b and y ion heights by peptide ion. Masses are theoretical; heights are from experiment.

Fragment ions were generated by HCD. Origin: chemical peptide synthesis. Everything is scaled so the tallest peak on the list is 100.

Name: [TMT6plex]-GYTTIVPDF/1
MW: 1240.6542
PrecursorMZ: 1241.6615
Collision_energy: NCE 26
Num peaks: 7
378.166 1 y3
450.255 2 b2
551.303 3 b3
652.350 11 b4
765.434 45 b5
864.503 100 b6
1076.583 8 b8

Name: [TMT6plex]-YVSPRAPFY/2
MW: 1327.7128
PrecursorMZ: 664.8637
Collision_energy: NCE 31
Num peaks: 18
182.081 6 y1
329.150 19 y2
393.234 61 b1
416.748 100 b5++
426.202 61 y3
452.266 44 b6++
492.302 51 b2
497.239 18 y4
500.793 8 b7++
574.327 37 b8++
579.334 65 b3
653.341 2 y5
750.393 27 y6
832.488 12 b5
837.425 43 y7
903.525 4 b6
936.494 67 y8
1147.646 2 b8

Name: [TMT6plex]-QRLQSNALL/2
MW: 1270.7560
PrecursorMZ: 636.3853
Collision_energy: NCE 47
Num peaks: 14
132.102 9 y1
245.186 9 y2
358.229 21 b1
378.240 12 b4++
421.756 19 b5++
430.266 4 y4
478.777 100 b6++
514.330 9 b2
570.838 1 b8++
627.414 13 b3
755.473 3 b4
914.542 2 y8
956.547 22 b6
1027.585 2 b7

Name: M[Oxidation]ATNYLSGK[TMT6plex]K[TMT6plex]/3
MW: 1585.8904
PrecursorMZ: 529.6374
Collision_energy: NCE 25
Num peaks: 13
219.080 47 b2
320.127 10 b3
376.276 22 y1
395.781 29 y3++
434.170 4 b4
439.297 89 y4++
495.839 95 y5++
577.371 54 y6++
597.234 14 b5
634.392 77 y7++
684.916 100 y8++
710.318 5 b6
720.435 16 y9++

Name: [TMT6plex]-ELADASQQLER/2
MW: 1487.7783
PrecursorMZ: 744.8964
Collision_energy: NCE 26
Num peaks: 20
175.119 47 y1
304.162 5 y2
359.213 53 b1
417.246 3 y3
472.297 26 b2
543.334 18 b3
545.304 3 y4
658.361 100 b4
673.363 3 y5
729.398 18 b5
760.395 9 y6
816.430 14 b6
831.432 98 y7
944.489 11 b7
946.459 17 y8
1017.496 29 y9
1072.547 17 b8
1130.580 33 y10
1185.631 10 b9
1314.674 29 b10

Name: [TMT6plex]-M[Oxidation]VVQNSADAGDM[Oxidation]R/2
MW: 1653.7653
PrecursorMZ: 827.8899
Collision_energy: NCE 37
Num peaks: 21
175.119 29 y1
322.154 100 y2
377.206 36 b1
476.274 24 b2
494.203 5 y4
565.240 62 y5
575.342 26 b3
703.401 17 b4
751.304 5 y7
817.444 12 b5
838.336 5 y8
904.476 5 b6
952.379 7 y9
975.513 7 b7
1080.438 10 y10
1090.540 31 b8
1161.577 7 b9
1179.506 14 y11
1218.599 5 b10
1278.574 10 y12
1333.625 31 b11

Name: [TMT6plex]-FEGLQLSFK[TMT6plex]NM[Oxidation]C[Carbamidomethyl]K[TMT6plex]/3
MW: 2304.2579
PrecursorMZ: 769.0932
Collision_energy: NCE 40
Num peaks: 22
376.276 74 y1
377.239 58 b1
506.281 75 b2
536.306 42 y2
563.303 67 b3
577.825 2 y5++
651.359 1 y6++
676.387 66 b4
683.342 3 y3
694.875 2 y7++
754.948 27 b9++
797.385 4 y4
804.445 100 b5
811.969 24 b10++
900.499 3 y11++
917.529 45 b6
965.021 7 y12++
965.502 5 b12++
1004.561 31 b7
1151.630 13 b8
1929.034 10 y12
1929.997 10 b12

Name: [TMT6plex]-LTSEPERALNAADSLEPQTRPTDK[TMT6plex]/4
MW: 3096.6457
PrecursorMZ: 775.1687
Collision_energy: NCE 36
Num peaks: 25
343.254 18 b1
376.276 35 y1
444.302 6 b2
521.790 12 b7++
586.335 100 y8++
660.377 41 b4
670.872 6 b10++
689.403 35 y4
738.068 12 y18+++
741.909 6 b12++
750.915 41 y11++
799.423 47 b13++
803.757 6 b20+++
808.428 12 y12++
813.433 29 y20+++
842.939 18 b14++
843.947 18 y13++
879.465 6 y14++
885.458 6 y22+++
886.472 12 b6
899.481 12 b15++
908.133 12 b23+++
919.140 12 y23+++
936.487 6 y15++
964.002 35 b16++

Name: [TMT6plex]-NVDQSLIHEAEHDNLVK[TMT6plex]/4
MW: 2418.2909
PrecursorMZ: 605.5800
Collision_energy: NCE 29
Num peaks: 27
376.276 47 y1
474.251 13 y10+++
475.344 53 y2
511.946 3 y11+++
534.941 8 b12+++
558.308 12 b3
568.817 8 b8++
573.283 34 b13+++
577.822 9 y8++
588.428 13 y3
611.297 100 b14+++
633.338 9 b9++
642.343 12 y9++
648.992 61 b15+++
682.015 9 b16+++
702.471 8 y4
710.873 39 y10++
733.378 16 b11++
767.415 16 y11++
773.399 11 b5
801.907 10 b12++
817.498 4 y5
859.421 3 b13++
886.483 15 b6
916.442 9 b14++
972.984 3 b15++
999.567 7 b7

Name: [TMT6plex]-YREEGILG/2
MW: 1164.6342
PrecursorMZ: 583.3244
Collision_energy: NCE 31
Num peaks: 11
189.123 49 y2
404.214 41 b4++
432.724 42 b5++
489.266 87 b6++
545.808 100 b7++
549.335 5 b2
678.377 4 b3
773.415 4 y7
807.420 4 b4
864.441 23 b5
977.525 58 b6

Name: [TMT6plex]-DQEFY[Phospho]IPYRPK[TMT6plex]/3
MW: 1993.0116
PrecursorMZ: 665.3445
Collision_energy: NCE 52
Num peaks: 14
237.168 3 y2++
345.197 95 b1
376.276 45 y1
396.750 1 y4++
473.256 47 b2
473.328 100 y2
602.298 91 b3
629.430 1 y3
749.367 47 b4
792.493 2 y4
889.546 11 y5
992.396 8 b5
1002.630 2 y6
1105.480 1 b6